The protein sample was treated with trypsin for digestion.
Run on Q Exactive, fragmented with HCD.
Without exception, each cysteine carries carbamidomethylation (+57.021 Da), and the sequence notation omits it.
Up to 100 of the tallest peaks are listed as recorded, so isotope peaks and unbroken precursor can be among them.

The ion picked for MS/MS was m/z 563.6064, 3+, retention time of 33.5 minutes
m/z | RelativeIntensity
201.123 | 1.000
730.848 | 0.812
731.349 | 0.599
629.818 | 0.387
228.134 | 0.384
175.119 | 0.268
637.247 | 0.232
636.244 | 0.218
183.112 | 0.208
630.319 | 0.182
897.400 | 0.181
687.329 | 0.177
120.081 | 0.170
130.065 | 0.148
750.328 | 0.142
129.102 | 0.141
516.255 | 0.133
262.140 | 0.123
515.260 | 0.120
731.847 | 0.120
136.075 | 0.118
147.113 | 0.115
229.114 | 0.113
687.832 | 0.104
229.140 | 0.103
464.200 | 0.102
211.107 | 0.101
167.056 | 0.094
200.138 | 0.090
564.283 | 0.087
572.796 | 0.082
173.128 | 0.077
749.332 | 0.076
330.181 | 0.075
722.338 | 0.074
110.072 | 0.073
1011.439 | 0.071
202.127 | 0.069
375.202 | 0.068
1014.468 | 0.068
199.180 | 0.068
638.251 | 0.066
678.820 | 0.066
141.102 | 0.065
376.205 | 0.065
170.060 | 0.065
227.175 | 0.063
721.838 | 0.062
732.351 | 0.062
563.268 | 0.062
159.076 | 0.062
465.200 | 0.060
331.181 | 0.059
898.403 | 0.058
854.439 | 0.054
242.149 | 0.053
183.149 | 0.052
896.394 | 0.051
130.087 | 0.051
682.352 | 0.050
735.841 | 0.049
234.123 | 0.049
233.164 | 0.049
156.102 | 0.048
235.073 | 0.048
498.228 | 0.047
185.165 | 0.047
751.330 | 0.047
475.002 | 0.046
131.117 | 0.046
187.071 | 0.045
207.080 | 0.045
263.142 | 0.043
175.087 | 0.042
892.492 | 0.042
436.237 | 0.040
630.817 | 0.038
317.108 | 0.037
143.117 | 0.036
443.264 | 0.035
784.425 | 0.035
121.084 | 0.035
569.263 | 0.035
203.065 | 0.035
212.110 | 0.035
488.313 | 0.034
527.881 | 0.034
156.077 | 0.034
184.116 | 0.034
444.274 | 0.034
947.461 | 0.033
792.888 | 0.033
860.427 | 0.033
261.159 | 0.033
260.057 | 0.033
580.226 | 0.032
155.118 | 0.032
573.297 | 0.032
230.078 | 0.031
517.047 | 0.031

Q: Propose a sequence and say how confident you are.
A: DLSDNLCSLRPNER - 0.99

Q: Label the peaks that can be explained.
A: a2 at 201.123 | y12++ at 730.848 | y12++ isotope at 731.349 | y10++ at 629.818 | int. NL at 228.134 | y1 at 175.119 | y10++ isotope at 630.319 | y11++ at 687.329 | y8++ at 516.255 | y4 at 515.260 | y12++ 2nd isotope at 731.847 | b2 at 229.114 | y11++ isotope at 687.832 | b2-H2O at 211.107 | int. NL-CO at 200.138 | y9++ at 572.796 | b13-NH3++ at 749.332 | y12-NH3++ at 722.338 | a2 isotope at 202.127 | y8-NH3 at 1014.468 | y11-NH3++ at 678.820 | y12-H2O++ at 721.838 | y12++ 3rd isotope at 732.351 | y7-NH3 at 854.439 | y4-NH3 at 498.228 | y7++ at 436.237 | y10++ 2nd isotope at 630.817 | int. SDN at 317.108 | int. SD at 203.065 | b2-H2O isotope at 212.110 | y9++ isotope at 573.297 | int. DN at 230.078

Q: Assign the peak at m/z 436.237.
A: That peak, m/z 436.237, is y7++: the last 7 residues (SLRPNER), charge 2+.